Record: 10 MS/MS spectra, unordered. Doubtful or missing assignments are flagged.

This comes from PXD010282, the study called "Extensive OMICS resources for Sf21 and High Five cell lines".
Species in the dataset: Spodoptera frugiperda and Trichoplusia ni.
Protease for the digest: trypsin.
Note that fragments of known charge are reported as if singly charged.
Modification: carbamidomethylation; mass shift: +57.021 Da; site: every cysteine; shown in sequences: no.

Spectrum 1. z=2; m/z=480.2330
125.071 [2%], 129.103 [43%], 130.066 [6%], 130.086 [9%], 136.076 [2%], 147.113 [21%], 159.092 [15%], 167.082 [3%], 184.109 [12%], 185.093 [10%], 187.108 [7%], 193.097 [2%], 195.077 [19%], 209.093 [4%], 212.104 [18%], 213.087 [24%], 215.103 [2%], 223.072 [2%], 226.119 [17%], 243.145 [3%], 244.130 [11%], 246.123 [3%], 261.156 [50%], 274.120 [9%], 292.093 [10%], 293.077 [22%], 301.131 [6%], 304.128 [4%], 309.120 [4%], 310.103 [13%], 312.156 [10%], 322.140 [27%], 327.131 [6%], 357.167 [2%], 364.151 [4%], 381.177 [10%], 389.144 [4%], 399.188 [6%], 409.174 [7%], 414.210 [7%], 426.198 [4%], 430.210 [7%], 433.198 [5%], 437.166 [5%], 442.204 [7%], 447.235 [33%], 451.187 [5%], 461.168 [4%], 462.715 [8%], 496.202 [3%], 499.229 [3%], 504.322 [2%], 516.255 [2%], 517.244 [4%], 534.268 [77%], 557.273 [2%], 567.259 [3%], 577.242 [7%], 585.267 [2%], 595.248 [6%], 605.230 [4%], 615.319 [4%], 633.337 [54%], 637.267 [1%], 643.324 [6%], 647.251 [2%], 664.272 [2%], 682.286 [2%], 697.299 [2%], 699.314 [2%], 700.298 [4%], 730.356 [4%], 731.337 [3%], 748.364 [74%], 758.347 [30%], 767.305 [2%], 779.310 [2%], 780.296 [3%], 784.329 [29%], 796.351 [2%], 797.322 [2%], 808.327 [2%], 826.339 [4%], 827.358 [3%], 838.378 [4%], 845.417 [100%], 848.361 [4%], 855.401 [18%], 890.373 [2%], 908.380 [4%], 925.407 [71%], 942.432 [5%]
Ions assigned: 147.11 [y1]; 261.16 [y2]; 447.24 [y3]; 534.27 [y4]; 633.34 [y5]; 748.36 [y6]; 845.42 [y7]; 212.10 [b2]; 327.13 [b3]; 426.20 [b4]; 699.31 [b6]; 129.10 [y1-H2O]; 130.09 [y1-NH3]; 243.15 [y2-H2O]; 244.13 [y2-NH3]; 430.21 [y3-NH3]; 516.26 [y4-H2O]; 517.24 [y4-NH3]; 730.36 [y6-H2O]; 731.34 [y6-NH3]; 414.21 [y7-H2O++]; 195.08 [b2-NH3]; 309.12 [b3-H2O]; 310.10 [b3-NH3]; 409.17 [b4-NH3]; 496.20 [b5-NH3]; 682.29 [b6-NH3]; 184.11 [a2]; 185.09 [internal-PD-CO]; 187.11 [internal-VS]; 213.09 [internal-PD]; 215.10 [internal-DV]; 246.12 [internal-SW-CO]; 274.12 [internal-SW]; 301.13 [internal-WN]; 312.16 [internal-PDV]; 399.19 [internal-PDVS]; 585.27 [internal-PDVSW]; 159.09 [Imm-W]
Plausible peptides:
* NPDVSWNK (0.99)

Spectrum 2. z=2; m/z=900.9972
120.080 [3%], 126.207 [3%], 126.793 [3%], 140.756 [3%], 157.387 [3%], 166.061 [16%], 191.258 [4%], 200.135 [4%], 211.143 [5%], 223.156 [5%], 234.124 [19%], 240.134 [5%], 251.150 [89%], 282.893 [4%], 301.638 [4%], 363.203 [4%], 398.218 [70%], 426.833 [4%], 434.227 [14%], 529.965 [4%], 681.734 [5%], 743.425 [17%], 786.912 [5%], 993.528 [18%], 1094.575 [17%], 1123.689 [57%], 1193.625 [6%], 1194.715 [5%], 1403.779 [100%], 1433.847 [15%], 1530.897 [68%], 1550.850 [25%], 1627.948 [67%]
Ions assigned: 1193.63 [y9]; 1403.78 [y11]; 1550.85 [y12]; 251.15 [b2]; 398.22 [b3]; 223.16 [a2]; 211.14 [internal-IP]; 120.08 [Imm-F]
Plausible peptides:
* HLFIPRLYQENKSR (0.60)

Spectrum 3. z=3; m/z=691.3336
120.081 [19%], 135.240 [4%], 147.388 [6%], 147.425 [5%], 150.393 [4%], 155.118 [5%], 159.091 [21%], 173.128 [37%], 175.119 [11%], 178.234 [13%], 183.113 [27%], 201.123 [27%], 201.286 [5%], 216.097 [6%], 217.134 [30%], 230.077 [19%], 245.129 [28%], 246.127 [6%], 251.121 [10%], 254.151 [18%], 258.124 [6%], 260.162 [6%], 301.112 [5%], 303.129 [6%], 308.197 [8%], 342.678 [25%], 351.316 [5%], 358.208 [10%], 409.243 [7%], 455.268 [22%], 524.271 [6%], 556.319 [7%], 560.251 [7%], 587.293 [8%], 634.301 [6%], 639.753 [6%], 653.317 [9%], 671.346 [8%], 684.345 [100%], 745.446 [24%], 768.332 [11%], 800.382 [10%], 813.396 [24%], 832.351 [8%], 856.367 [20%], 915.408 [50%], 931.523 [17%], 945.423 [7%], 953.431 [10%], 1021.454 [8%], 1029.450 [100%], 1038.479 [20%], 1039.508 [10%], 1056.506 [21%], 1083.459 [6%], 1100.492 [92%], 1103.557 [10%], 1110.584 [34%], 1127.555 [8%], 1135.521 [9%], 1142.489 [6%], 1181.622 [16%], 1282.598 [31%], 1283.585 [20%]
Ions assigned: 175.12 [y1]; 587.29 [y4]; 684.35 [y5]; 342.68 [y5++]; 813.40 [y6]; 1056.51 [y9]; 1127.56 [y10]; 230.08 [b3]; 301.11 [b4]; 832.35 [b10]; 216.10 [internal-AGS]; 120.08 [Imm-F]; 159.09 [Imm-W]
Plausible peptides:
* DGGAGAAQGFLAGSVEPPWER (0.90)

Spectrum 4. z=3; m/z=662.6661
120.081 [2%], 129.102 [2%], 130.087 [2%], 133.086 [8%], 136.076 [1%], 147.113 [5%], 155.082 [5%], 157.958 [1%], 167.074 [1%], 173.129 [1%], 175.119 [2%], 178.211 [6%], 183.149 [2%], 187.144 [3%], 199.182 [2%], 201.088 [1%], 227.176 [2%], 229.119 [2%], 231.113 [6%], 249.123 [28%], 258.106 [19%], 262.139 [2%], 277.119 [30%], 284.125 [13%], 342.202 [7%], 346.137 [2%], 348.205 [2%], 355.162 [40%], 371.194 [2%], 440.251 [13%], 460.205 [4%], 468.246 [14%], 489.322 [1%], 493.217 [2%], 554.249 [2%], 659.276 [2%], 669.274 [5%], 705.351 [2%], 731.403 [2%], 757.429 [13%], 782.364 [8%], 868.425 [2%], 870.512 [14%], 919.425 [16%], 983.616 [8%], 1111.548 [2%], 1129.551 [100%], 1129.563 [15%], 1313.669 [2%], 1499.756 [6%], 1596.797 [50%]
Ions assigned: 147.11 [y1]; 262.14 [y2]; 554.25 [y4]; 669.27 [y5]; 782.36 [y6]; 919.43 [y7]; 460.21 [y7++]; 1129.55 [y9]; 1313.67 [y11]; 1499.76 [y13]; 1596.80 [y14]; 277.12 [b2]; 129.10 [y1-H2O]; 130.09 [y1-NH3]; 1111.55 [y9-H2O]; 249.12 [a2]; 155.08 [internal-PG]; 201.09 [internal-EA]; 229.12 [internal-ID]; 258.11 [internal-GEA]; 284.13 [internal-PGE]; 348.21 [internal-PIH]; 355.16 [internal-PGEA]; 371.19 [internal-GEAI]; 468.25 [internal-PGEAI]; 120.08 [Imm-F]; 136.08 [Imm-Y]
Plausible peptides:
* EFLPGEAIPIHIDEYDK (0.99)

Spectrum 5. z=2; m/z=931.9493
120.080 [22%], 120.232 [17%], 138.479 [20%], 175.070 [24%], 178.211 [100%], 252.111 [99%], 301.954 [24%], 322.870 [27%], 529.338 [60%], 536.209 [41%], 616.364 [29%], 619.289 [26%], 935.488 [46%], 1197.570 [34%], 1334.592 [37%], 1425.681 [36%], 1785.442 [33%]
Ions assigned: 529.34 [y5]; 616.36 [y6]; 935.49 [y9]; 1197.57 [y11]; 1425.68 [y13]; 252.11 [b2]; 536.21 [b5-NH3]; 120.08 [Imm-F]
Plausible peptides:
* HNSVDIFDGFDSPLTAK (0.90)

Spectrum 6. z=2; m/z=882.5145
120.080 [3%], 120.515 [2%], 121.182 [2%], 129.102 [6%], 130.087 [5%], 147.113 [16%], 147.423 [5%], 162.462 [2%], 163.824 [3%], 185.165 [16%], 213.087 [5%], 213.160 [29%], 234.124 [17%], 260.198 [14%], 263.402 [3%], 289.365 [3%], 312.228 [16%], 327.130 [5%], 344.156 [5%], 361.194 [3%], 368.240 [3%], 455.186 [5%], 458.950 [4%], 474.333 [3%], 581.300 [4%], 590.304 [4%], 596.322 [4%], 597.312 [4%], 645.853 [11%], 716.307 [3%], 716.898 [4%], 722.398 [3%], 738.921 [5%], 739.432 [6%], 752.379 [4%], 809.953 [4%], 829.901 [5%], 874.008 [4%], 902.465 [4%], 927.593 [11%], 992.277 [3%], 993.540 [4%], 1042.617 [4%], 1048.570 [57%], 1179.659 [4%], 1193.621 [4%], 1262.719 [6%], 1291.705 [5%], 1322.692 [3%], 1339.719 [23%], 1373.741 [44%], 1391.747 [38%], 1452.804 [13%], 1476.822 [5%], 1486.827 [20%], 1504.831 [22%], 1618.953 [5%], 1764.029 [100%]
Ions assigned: 147.11 [y1]; 260.20 [y2]; 474.33 [y4]; 927.59 [y8]; 1042.62 [y9]; 1339.72 [y11]; 1452.80 [y12]; 213.16 [b2]; 312.23 [b3]; 722.40 [b6]; 993.54 [b8]; 596.32 [b10++]; 645.85 [b11++]; 1391.75 [b12]; 1504.83 [b13]; 129.10 [y1-H2O]; 130.09 [y1-NH3]; 1322.69 [y11-NH3]; 1373.74 [b12-H2O]; 1486.83 [b13-H2O]; 185.17 [a2]; 874.01 [prec-NH3++]; 1764.03 [prec]
Plausible peptides:
* LVVLCHDRPTVTLLK (0.99)

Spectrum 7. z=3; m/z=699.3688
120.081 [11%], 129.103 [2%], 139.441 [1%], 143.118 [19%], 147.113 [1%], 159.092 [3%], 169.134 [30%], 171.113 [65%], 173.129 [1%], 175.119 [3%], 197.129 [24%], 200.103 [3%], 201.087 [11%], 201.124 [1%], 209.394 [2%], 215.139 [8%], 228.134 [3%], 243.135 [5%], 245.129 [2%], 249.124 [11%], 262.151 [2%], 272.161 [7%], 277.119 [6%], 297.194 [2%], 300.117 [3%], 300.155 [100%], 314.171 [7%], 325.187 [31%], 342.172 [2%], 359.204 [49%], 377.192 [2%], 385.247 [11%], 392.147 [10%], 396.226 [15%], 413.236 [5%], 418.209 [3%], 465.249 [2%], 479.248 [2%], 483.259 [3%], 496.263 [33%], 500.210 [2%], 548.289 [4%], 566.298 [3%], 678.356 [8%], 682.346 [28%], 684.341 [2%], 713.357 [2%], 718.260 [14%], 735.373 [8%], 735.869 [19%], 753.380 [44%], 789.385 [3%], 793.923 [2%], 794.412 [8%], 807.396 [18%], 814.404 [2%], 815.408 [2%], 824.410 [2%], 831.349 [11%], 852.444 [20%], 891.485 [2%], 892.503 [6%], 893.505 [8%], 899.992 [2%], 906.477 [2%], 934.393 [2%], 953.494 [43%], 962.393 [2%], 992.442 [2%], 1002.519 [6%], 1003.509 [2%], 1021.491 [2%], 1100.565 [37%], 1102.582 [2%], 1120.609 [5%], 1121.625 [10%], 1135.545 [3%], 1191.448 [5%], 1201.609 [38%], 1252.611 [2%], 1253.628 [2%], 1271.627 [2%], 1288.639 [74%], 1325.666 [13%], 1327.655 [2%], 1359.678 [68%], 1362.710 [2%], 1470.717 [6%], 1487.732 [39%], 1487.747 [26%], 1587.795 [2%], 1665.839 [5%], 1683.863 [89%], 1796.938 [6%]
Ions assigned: 175.12 [y1]; 262.15 [y2]; 359.20 [y3]; 496.26 [y4]; 682.35 [y5]; 753.38 [y6]; 377.19 [y6++]; 852.44 [y7]; 953.49 [y8]; 1100.57 [y9]; 1201.61 [y10]; 1288.64 [y11]; 1359.68 [y12]; 1487.73 [y13]; 1683.86 [y15]; 1796.94 [y16]; 171.11 [b2]; 300.16 [b3]; 413.24 [b4]; 342.17 [y3-NH3]; 735.37 [y6-H2O]; 418.21 [y7-NH3++]; 1271.63 [y11-NH3]; 1470.72 [y13-NH3]; 735.87 [y13-NH3++]; 1665.84 [y15-H2O]; 143.12 [a2]; 272.16 [a3]; 385.25 [a4]; 169.13 [internal-PV-CO]; 173.13 [internal-TV-CO]; 197.13 [internal-PV]; 200.10 [internal-QA]; 201.09 [internal-AE]; 201.12 [internal-TV]; 215.14 [internal-EI-CO]; 228.13 [internal-VQ]; 243.14 [internal-EI]; 249.12 [internal-TF]; 314.17 [internal-AEI]; 325.19 [internal-PVQ]; 396.23 [internal-PVQA]; 483.26 [internal-PVQAS]; 120.08 [Imm-F]; 159.09 [Imm-W]
Plausible peptides:
* VAEIPVQASTFTVAWHPSR (0.99)

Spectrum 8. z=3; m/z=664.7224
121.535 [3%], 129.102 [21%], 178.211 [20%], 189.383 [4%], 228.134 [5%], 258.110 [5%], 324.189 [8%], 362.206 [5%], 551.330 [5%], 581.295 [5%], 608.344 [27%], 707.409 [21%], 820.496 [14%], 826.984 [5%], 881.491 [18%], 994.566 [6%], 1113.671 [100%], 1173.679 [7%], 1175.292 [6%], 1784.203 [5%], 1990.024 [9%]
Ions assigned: 362.21 [y3]; 608.34 [y5]; 707.41 [y6]; 820.50 [y7]; 1113.67 [y10]; 324.19 [b3]; 581.30 [b5]; 129.10 [y1-H2O]; 228.13 [internal-VQ]; 258.11 [internal-QE]
Plausible peptides:
* [-17.0265]-QLVQEGLKPPVLVFVQSK (0.90)

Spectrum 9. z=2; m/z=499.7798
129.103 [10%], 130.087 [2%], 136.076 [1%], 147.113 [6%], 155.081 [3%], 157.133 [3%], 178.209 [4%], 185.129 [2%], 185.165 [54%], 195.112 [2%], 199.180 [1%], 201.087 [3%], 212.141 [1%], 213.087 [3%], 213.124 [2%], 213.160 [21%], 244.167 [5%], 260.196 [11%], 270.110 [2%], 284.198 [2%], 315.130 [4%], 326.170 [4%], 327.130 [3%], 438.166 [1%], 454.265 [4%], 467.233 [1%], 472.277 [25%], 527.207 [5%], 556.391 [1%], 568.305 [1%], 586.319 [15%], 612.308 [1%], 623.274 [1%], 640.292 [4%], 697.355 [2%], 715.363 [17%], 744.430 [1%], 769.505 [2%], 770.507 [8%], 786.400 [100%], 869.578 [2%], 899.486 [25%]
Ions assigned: 147.11 [y1]; 260.20 [y2]; 472.28 [y4]; 586.32 [y5]; 715.36 [y6]; 786.40 [y7]; 899.49 [y8]; 213.16 [b2]; 284.20 [b3]; 129.10 [y1-H2O]; 130.09 [y1-NH3]; 454.27 [y4-H2O]; 568.31 [y5-H2O]; 697.36 [y6-H2O]; 185.17 [a2]; 157.13 [internal-LA-CO]; 185.13 [internal-LA]; 201.09 [internal-AE]; 213.09 [internal-PD]; 315.13 [internal-AEN]; 326.17 [internal-PDL]; 327.13 [internal-NPD]
Plausible peptides:
* VLAENPDLK (0.99)

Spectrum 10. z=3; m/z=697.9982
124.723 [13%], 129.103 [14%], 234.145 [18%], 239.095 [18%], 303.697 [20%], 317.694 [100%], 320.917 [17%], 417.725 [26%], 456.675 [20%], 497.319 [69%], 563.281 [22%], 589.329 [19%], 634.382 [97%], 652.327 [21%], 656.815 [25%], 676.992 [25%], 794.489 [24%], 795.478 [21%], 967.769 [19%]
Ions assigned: 234.15 [y2]; 652.33 [y6]; 497.32 [b4]; 634.38 [b5]; 317.69 [b5++]; 563.28 [b10++]; 129.10 [y1-H2O]; 417.73 [b7-H2O++]
Plausible peptides:
* RLVQHMSASDDAEASM[+15.9949]ISK (0.90)